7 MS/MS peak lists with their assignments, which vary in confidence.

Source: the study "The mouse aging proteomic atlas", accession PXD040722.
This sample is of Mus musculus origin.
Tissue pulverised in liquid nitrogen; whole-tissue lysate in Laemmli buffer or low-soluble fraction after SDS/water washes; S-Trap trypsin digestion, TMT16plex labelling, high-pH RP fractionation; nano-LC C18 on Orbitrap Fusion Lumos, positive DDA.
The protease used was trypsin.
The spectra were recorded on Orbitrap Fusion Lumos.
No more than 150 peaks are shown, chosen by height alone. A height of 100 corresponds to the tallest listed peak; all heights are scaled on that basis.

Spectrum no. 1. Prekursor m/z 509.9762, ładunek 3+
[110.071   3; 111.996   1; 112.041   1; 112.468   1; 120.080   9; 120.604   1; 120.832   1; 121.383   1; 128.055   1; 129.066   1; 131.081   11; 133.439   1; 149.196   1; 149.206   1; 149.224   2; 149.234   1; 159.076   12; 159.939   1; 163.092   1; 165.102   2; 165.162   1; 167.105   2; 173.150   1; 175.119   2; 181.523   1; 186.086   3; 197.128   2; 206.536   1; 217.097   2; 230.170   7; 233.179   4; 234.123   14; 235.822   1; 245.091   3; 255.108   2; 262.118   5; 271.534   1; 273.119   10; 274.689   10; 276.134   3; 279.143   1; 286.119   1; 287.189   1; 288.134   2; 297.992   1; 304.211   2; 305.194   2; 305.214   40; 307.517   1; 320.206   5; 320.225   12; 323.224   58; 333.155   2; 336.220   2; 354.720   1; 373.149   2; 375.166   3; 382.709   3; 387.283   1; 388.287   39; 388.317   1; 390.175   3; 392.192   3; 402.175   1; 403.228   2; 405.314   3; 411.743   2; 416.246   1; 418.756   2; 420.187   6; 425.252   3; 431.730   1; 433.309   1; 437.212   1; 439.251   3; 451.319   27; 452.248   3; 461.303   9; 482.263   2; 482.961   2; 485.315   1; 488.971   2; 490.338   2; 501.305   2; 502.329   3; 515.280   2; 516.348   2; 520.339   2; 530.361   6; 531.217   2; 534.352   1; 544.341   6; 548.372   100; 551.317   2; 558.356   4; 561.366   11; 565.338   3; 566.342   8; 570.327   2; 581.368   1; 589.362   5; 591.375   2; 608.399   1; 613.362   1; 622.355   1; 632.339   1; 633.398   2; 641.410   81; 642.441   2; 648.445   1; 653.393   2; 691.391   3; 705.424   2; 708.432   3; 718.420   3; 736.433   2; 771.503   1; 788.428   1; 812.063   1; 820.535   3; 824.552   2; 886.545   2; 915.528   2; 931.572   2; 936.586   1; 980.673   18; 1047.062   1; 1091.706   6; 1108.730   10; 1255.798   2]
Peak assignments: 451.319 [y1], 548.372 [y2], 274.689 [y2(2+)], 980.673 [y3], 1108.730 [y4], 1255.798 [y5], 159.076 [b2], 273.119 [b3], 420.187 [b4], 433.309 [y1-H2O], 530.361 [y2-H2O], 1091.706 [y4-NH3], 255.108 [b3-H2O], 402.175 [b4-H2O], 531.217 [b5-NH3], 482.263 [b6-NH3(2+)], 392.192 [a4], 333.155 [ANF internal], 390.175 [NFQ internal], 708.432 [FQK(+304.21) internal], 120.080 [F immonium], 305.214 [intact tag]
Hits:
- SANFQK(+304.21)PK(+304.21)	99%
Formula: C57[13C]14H116N14[15N]4O18

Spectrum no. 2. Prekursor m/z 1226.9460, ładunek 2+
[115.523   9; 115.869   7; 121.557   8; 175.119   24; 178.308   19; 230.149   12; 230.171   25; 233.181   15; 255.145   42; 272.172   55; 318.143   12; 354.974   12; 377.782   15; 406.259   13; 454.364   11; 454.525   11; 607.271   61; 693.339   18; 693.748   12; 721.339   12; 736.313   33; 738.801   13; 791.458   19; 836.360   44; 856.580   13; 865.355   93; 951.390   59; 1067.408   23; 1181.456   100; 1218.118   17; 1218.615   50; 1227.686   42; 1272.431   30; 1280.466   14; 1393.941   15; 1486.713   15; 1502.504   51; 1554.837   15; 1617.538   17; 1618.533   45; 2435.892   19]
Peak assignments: 175.119 [y1], 272.172 [y2], 607.271 [y5], 736.313 [y6], 865.355 [y7], 1067.408 [y9], 1181.456 [y10], 1502.504 [y13], 1617.538 [y14], 721.339 [b4], 836.360 [b5], 951.390 [b6], 1272.431 [b9], 255.145 [y2-NH3], 693.339 [a4]
Hits:
- [+304.2071]-C[+45.9877]D[-18.0106]GIDDC[+45.9877]GDNSDEESC[+45.9877]VPR	35%
- anything else	65%

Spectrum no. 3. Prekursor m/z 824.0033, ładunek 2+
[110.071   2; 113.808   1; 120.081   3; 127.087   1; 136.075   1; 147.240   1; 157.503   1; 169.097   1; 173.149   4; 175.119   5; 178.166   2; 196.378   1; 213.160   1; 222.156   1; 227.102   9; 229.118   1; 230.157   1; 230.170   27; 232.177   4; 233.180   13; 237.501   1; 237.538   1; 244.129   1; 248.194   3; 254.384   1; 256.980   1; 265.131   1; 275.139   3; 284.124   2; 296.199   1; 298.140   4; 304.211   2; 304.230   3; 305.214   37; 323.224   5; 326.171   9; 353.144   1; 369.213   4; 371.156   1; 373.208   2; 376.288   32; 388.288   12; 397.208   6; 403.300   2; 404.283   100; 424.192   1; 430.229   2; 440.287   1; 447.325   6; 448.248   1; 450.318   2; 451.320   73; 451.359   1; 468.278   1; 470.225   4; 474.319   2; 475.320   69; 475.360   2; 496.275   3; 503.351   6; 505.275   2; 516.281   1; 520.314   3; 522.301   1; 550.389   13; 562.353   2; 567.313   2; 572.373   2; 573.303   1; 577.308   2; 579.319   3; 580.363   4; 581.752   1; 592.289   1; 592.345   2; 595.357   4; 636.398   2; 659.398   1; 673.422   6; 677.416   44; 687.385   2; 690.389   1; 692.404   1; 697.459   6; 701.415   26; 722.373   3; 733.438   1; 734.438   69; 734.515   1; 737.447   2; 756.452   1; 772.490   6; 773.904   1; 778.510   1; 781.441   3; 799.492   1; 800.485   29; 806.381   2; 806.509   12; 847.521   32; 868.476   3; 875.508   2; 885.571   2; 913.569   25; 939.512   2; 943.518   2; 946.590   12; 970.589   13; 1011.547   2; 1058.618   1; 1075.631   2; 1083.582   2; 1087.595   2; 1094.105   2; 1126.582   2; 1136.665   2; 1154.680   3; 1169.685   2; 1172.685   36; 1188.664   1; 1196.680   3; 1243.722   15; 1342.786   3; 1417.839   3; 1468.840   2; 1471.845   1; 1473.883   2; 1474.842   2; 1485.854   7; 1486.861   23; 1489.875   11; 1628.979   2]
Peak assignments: 451.320 [y1], 580.363 [y2], 677.416 [y3], 734.438 [y4], 847.521 [y5], 946.590 [y6], 1075.631 [y7], 1172.685 [y8], 1243.722 [y9], 404.283 [b1], 475.320 [b2], 572.373 [b3], 701.415 [b4], 800.485 [b5], 913.569 [b6], 970.589 [b7], 1196.680 [b9], 562.353 [y2-H2O], 659.398 [y3-H2O], 1154.680 [y8-H2O], 376.288 [a1], 447.325 [a2], 673.422 [a4], 772.490 [a5], 885.571 [a6], 169.097 [AP internal], 213.160 [VL internal], 227.102 [PE internal], 229.118 [EV internal], 284.124 [GPE internal], 298.140 [APE internal], 326.171 [PEV internal], 397.208 [APEV internal], 496.275 [PEVLG internal], 305.214 [intact tag]
Hits:
- (+304.21)-VAPEVLGPEK(+304.21)	99%
Formula: C63[13C]14H129N13[15N]4O21
Peptide ends: one end was not made by the enzyme

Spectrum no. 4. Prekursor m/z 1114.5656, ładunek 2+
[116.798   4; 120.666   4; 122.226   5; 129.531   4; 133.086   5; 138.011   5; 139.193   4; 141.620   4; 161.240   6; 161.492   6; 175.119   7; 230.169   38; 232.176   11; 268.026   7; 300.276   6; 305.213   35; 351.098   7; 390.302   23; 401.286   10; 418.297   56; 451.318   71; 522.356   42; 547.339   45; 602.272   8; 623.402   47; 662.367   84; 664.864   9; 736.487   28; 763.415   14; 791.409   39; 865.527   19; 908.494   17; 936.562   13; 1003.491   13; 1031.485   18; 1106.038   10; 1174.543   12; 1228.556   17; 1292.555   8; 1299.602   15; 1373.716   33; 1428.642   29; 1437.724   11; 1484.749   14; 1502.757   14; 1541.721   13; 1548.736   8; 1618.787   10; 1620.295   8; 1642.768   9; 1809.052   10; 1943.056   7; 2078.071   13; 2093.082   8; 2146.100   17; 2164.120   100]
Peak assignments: 451.318 [y1], 522.356 [y2], 623.402 [y3], 736.487 [y4], 865.527 [y5], 936.562 [y6], 1437.724 [y10], 418.297 [b1], 547.339 [b2], 662.367 [b3], 791.409 [b4], 1031.485 [b6], 1292.555 [b8], 1373.716 [y10-CH4SO], 1502.757 [y11-CH4SO], 1548.736 [y11-H2O], 1228.556 [b8-CH4SO], 1299.602 [b9-CH4SO], 1428.642 [b10-CH4SO], 1541.721 [b11-CH4SO], 1642.768 [b12-CH4SO], 390.302 [a1], 763.415 [a4], 1003.491 [a6], 305.213 [intact tag]
Hits:
- (+304.21)-LEDEE(-18.01)EM(+15.99)NAELTAK(+304.21)	45%
- (+304.21)-LEDEEE(-18.01)M(+15.99)NAELTAK(+304.21)	45%
These differ only in where the modification sits.

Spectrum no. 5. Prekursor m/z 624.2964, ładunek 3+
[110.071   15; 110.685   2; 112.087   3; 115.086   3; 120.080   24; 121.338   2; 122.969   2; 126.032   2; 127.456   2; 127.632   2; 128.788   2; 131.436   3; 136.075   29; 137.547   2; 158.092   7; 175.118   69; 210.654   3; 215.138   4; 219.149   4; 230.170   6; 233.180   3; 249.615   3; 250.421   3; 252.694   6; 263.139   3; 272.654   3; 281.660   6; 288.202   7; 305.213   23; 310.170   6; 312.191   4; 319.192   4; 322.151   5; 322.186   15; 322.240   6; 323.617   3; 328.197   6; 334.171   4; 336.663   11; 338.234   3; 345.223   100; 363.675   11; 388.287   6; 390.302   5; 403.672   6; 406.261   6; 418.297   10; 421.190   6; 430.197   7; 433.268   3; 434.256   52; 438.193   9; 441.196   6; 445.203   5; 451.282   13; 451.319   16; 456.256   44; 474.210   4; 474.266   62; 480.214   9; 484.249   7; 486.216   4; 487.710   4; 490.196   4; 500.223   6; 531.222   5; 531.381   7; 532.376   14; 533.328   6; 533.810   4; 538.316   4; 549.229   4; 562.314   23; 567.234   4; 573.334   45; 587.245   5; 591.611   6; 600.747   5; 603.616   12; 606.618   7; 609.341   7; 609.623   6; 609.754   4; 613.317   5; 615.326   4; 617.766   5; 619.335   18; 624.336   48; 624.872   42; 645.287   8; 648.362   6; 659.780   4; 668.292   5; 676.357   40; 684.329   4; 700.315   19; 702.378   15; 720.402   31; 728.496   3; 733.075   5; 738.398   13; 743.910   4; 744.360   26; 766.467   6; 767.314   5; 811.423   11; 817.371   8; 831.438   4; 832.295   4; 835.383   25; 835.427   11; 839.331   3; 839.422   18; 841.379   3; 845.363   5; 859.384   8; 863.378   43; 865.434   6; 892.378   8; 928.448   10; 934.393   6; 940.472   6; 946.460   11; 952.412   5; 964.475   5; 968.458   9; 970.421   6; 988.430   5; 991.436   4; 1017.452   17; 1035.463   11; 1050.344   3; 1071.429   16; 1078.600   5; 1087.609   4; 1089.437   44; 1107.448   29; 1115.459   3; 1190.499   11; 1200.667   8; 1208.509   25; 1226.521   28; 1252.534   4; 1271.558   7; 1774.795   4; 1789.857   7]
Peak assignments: 175.118 [y1], 288.202 [y2], 345.223 [y3], 474.266 [y4], 573.334 [y5], 720.402 [y6], 859.384 [y7], 430.197 [y7(2+)], 988.430 [y8], 1252.534 [y10], 434.256 [b1], 562.314 [b2], 619.335 [b3], 158.092 [y1-NH3], 328.197 [y3-NH3], 456.256 [y4-H2O], 841.379 [y7-H2O], 421.190 [y7-H2O(2+)], 970.421 [y8-H2O], 617.766 [y10-H2O(2+)], 702.378 [b4-H2O], 865.434 [b5-H2O], 406.261 [a1], 112.087 [R-NH3 immonium], 120.080 [F immonium], 136.075 [Y immonium], 305.213 [intact tag]
Hits:
- (+304.21)-EQGTYEDFVEGLR, carrying an aluminium ion in place of three protons (+23.958 Da) at an undetermined site	90%

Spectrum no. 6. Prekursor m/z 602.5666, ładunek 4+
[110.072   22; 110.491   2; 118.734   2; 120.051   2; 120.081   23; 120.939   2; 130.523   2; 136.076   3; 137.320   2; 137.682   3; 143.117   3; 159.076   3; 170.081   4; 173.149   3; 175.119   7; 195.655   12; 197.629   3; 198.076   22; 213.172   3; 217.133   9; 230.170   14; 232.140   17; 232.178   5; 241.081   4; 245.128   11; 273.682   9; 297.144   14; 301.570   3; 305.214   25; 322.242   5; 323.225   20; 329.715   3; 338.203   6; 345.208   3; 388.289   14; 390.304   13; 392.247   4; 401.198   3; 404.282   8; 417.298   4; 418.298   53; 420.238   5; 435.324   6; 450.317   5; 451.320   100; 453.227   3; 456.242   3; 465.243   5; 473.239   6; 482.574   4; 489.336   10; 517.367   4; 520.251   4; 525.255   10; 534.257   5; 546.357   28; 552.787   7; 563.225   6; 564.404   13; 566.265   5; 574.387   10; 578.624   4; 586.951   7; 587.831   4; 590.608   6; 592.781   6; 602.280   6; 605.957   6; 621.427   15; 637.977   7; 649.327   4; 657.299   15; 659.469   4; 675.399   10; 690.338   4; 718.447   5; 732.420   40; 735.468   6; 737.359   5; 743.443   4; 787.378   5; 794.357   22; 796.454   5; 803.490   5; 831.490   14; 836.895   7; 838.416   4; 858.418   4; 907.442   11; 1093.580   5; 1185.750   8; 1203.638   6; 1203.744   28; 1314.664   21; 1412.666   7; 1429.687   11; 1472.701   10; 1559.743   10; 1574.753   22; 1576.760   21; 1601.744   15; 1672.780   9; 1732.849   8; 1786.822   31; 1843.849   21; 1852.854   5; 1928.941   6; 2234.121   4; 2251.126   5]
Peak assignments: -
Hits: no confident match

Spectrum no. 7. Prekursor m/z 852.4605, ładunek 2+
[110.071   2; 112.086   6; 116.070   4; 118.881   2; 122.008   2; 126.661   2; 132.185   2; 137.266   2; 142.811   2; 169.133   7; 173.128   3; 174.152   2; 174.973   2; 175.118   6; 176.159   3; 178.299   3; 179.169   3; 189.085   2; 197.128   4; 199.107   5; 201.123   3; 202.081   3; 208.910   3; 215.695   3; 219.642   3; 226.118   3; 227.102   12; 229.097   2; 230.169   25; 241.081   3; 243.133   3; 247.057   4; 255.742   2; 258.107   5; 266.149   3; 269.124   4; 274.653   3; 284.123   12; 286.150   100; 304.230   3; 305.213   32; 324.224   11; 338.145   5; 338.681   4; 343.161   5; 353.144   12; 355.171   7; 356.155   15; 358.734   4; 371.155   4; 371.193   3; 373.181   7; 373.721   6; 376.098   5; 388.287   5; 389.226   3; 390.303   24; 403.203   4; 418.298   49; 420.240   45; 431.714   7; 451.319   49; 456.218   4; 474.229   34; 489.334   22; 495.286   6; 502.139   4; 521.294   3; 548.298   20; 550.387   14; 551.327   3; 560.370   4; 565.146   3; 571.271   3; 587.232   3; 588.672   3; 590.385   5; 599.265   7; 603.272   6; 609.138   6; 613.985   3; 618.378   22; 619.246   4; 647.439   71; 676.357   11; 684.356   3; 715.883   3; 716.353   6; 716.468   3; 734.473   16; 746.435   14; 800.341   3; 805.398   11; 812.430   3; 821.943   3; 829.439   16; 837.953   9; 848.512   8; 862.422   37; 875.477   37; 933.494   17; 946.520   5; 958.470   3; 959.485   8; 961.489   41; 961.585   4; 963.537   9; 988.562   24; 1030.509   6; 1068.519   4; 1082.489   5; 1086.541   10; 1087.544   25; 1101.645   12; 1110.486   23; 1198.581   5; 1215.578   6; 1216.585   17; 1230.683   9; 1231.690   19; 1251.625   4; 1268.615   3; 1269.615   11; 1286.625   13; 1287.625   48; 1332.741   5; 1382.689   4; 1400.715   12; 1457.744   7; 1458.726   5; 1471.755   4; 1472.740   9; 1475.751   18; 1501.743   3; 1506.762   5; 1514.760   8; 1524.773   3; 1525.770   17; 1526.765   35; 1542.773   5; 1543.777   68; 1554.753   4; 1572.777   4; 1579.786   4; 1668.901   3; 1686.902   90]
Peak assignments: 175.118 [y1], 286.150 [y2], 373.181 [y3], 474.229 [y4], 603.272 [y5], 716.353 [y6], 829.439 [y7], 1086.541 [y9], 1215.578 [y10], 1286.625 [y11], 418.298 [b1], 489.334 [b2], 618.378 [b3], 746.435 [b4], 875.477 [b5], 988.562 [b6], 1101.645 [b7], 1230.683 [b8], 269.124 [y2-NH3], 355.171 [y3-H2O], 356.155 [y3-NH3], 456.218 [y4-H2O], 1268.615 [y11-H2O], 390.303 [a1], 590.385 [a3], 371.193 [QEL internal], 112.086 [R-NH3 immonium], 305.213 [intact tag]
Hits:
- (+304.21)-LAEQELIETSE(-18.01)R	85%
- anything else	15%
Formula: C67[13C]7H123N17[15N]2O26